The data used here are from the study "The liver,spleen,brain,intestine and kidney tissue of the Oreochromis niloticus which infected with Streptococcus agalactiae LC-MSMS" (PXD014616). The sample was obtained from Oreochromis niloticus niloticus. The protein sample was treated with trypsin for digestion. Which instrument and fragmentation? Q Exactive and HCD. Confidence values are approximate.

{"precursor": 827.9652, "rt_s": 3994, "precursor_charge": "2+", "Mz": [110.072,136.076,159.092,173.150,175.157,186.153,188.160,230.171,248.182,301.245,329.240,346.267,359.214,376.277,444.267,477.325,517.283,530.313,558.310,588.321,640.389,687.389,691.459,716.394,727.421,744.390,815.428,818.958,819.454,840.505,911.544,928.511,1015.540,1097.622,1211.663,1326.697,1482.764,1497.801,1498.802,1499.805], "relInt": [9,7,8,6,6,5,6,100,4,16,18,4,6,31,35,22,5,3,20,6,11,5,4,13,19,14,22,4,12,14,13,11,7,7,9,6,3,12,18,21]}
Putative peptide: [TMT6plex]-VDNWALSYTK[TMT6plex]
Chance of being right: 99%
Alternatives: -
Modifications: a TMT 6/10/11-plex tag on the N-terminus and a TMT 6/10/11-plex tag on K10
Formula: C71[13C]8H121N15[15N]2O21
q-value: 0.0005
Protein: Macrophage mannose receptor 1 (MRC1, I3JFJ1)
Position in protein: 1156-1165
Ions assigned:
| m/z | ion |
|---|---|
| 230.171 | cleaved tag |
| 444.267 | b(2) |
| 376.277 | y(1) |
| 815.428 | b(5) |
| 477.325 | y(2) |
| 558.310 | b(3) |
| 727.421 | y(4) |
| 329.240 | b(1) |
| 301.245 | a(1) |
| 840.505 | y(5) |
| 744.390 | b(4) |
| 911.544 | y(6) |
| 716.394 | a(4) |
| 819.454 | precursor-NH3^2+ |
| 640.389 | y(3) |
| 928.511 | b(6) |
| 1211.663 | y(8) |
| 159.092 | imm. W |
| 1015.540 | b(7) |
| 136.076 | imm. Y |
| 1097.622 | y(7) |
| 1326.697 | y(9) |
| 818.958 | precursor-H2O^2+ |
| 530.313 | a(3) |